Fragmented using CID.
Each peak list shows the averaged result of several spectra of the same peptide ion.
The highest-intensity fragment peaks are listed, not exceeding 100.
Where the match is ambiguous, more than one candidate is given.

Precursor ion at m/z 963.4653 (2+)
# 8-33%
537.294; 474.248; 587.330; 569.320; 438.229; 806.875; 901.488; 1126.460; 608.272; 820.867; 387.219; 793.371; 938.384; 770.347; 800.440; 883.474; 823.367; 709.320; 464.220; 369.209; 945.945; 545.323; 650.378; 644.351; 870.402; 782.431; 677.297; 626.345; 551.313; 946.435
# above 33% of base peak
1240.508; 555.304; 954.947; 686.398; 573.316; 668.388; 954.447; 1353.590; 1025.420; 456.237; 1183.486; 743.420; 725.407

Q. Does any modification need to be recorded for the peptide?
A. No reportable modification.

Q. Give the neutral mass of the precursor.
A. 1924.916 Da, from (m/z − 1.00728) × 2.

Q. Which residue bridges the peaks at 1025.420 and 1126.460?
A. They sit 101.040 apart, and that matches threonine (T) (residue mass 101.048).

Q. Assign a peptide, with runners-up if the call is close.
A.
- VSVTSVLGGTSDNTGSSMAR (99%)

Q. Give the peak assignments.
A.
| m/z | ion |
|---|---|
| 464.220 | y4 |
| 608.272 | y6 |
| 709.320 | y7 |
| 823.367 | y8 |
| 938.384 | y9 |
| 1025.420 | y10 |
| 1126.460 | y11 |
| 1183.486 | y12 |
| 1240.508 | y13 |
| 1353.590 | y14 |
| 677.297 | y14 2+ |
| 770.347 | y16 2+ |
| 820.867 | y17 2+ |
| 870.402 | y18 2+ |
| 387.219 | b4 |
| 474.248 | b5 |
| 573.316 | b6 |
| 686.398 | b7 |
| 743.420 | b8 |
| 800.440 | b9 |
| 901.488 | b10 |
| 369.209 | b4-H2O |
| 456.237 | b5-H2O |
| 555.304 | b6-H2O |
| 668.388 | b7-H2O |
| 725.407 | b8-H2O |
| 782.431 | b9-H2O |
| 883.474 | b10-H2O |
| 545.323 | a6 |
| 954.447 | prec-H2O 2+ |
| 954.947 | prec-NH3 2+ |

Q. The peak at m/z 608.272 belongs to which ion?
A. At m/z 608.272: y6, corresponding to the last 6 residues (GSSMAR), charge 1+.

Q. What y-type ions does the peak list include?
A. y4, y6, y7, y8, y9, y10, y11, y12, y13, y14, y16, y17 and y18.

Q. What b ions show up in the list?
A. b4, b5, b6, b7, b8, b9 and b10.